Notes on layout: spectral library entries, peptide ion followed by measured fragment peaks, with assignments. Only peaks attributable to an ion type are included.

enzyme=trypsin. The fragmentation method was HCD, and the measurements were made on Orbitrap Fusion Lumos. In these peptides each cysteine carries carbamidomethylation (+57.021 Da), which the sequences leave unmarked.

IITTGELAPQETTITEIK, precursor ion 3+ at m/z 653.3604
- 199.180 198 a2
- 227.175 64 b2
- 260.196 66 y2
- 300.154 47 internal GEL
- 344.201 46 y6-NH3 2+
- 355.162 51 internal PQE
- 389.166 48 internal TTGE
- 490.285 84 y4
- 571.308 542 y10-H2O 2+
- 580.313 320 y10 2+
- 615.335 89 b6
- 704.417 49 y6
- 799.461 46 b8
- 805.465 122 y7
- 934.507 197 y8
- 1044.554 125 y9-H2O
- 1062.561 81 y9
- 1141.607 1000 y10-H2O
- 1159.618 276 y10
ID confidence: almost certain

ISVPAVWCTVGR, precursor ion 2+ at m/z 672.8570
- 173.128 133 a2
- 175.118 140 y1
- 183.112 132 b2-H2O
- 201.123 288 b2
- 268.165 168 internal VPA
- 282.181 196 b3-H2O
- 523.265 722 y9 2+
- 592.282 112 y5
- 778.364 431 y6
- 877.434 269 y7
- 948.469 104 y8
- 1045.522 1000 y9
ID confidence: almost certain

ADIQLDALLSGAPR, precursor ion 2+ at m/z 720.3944
- 175.118 56 y1
- 185.128 17 internal AL
- 187.071 45 b2
- 201.122 43 internal LS
- 214.154 44 internal IQ-CO
- 229.117 27 internal DI
- 242.149 261 internal IQ
- 255.145 54 y2-NH3
- 272.171 199 y2
- 300.155 214 b3
- 326.182 16 y3-NH3
- 343.208 63 y3
- 355.234 28 internal IQL
- 357.176 76 internal DIQ
- 385.242 33 internal ALLS
- 400.229 224 y4
- 410.202 29 b4-H2O
- 411.186 74 b4-NH3
- 428.213 203 b4
- 469.253 19 y5-H2O
- 470.260 24 internal DIQL
- 487.261 444 y5
- 513.302 44 a5
- 524.271 46 b5-NH3
- 541.297 104 b5
- 561.815 114 y11-H2O 2+
- 583.317 16 y6-NH3
- 600.345 484 y6
- 628.329 22 a6
- 656.324 58 b6
- 713.429 264 y7
- 727.361 74 b7
- 784.466 372 y8
- 840.444 47 b8
- 881.478 34 y9-H2O
- 899.492 1000 y9
- 1012.576 877 y10
- 1122.620 21 y11-H2O
- 1123.611 109 y11-NH3
- 1140.634 282 y11
- 1253.719 28 y12
ID confidence: almost certain